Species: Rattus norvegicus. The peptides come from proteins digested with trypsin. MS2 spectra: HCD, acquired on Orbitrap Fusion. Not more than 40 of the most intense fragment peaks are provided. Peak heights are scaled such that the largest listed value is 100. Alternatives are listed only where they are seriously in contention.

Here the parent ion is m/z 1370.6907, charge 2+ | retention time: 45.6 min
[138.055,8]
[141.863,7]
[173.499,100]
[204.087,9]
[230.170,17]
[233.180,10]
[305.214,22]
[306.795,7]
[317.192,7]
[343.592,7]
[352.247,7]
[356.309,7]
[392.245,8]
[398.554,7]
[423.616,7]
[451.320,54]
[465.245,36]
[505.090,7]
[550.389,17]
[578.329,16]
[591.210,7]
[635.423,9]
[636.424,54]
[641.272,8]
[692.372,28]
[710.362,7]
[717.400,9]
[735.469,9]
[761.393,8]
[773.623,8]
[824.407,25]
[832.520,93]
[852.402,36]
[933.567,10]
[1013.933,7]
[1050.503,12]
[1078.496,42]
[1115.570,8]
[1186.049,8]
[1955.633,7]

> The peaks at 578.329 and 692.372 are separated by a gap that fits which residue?
Measured gap 114.043 versus residue mass 114.043: a match to asparagine (N).

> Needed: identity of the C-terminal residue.
Lysine, i.e. K.

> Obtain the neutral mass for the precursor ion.
The m/z less the proton mass (1.00728), all multiplied by 2, is 2739.367 Da.

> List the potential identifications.
[+304.2071]-C[+57.0215]LNC[+57.0215]PEPQC[+57.0215]SSVATPGQVK[+304.2071]
How sure: 0.99
Could also be: none

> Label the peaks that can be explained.
305.21 (intact tag), 451.32 (y1), 465.25 (b1), 550.39 (y2), 578.33 (b2), 692.37 (b3), 735.47 (y4), 824.41 (a4), 832.52 (y5), 852.40 (b4), 933.57 (y6), 1050.50 (a6), 1078.50 (b6)